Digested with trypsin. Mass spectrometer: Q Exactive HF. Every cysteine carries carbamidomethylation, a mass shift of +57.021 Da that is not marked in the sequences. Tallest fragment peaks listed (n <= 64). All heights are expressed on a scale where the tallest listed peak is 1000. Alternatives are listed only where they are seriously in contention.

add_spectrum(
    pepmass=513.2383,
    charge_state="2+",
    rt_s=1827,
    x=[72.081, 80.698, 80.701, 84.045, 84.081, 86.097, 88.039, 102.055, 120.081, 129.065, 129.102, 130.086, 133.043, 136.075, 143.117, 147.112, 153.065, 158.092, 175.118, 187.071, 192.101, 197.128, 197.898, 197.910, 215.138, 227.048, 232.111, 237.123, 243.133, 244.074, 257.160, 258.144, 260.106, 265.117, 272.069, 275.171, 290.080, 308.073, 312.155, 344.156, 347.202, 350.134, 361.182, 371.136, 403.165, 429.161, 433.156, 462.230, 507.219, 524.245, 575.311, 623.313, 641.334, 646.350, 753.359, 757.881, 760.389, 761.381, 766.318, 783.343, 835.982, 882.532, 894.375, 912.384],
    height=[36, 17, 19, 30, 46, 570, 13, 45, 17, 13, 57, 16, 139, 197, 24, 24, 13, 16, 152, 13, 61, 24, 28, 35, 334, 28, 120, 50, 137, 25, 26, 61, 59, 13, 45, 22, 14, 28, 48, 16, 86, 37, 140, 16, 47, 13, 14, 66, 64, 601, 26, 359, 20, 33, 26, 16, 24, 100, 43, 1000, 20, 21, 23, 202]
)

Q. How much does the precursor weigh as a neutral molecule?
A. Using (m/z − 1.00728) × 2, the mass is 1024.462 Da.

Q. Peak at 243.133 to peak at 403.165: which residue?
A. The residue matching the gap of 160.032 is cysteine (C) with carbamidomethylation, residue mass 160.031.

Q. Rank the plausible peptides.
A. LECVYGER, probability 99%

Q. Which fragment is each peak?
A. 72.081 -> imm(V); 84.045 -> imm(E-H2O); 86.097 -> imm(L/I); 102.055 -> imm(E); 133.043 -> imm(C(cam)); 136.075 -> imm(Y); 158.092 -> y1-NH3; 175.118 -> y1; 187.071 -> int. GE; 215.138 -> a2; 232.111 -> int. CV-CO; 243.133 -> b2; 260.106 -> int. CV; 272.069 -> int. EC-H2O; 290.080 -> int. EC; 344.156 -> y3-NH3; 350.134 -> int. YGE; 361.182 -> y3; 403.165 -> b3; 507.219 -> y4-NH3; 524.245 -> y4; 623.313 -> y5; 766.318 -> y6-NH3; 783.343 -> y6; 894.375 -> y7-H2O; 912.384 -> y7

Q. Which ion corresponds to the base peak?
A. The ion observed at m/z 783.343 is y6. It represents the last 6 residues (CVYGER), charge 1+.

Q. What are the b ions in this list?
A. b2 and b3.

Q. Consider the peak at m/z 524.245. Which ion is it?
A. The ion observed at m/z 524.245 is y4. It represents the last 4 residues (YGER), charge 1+.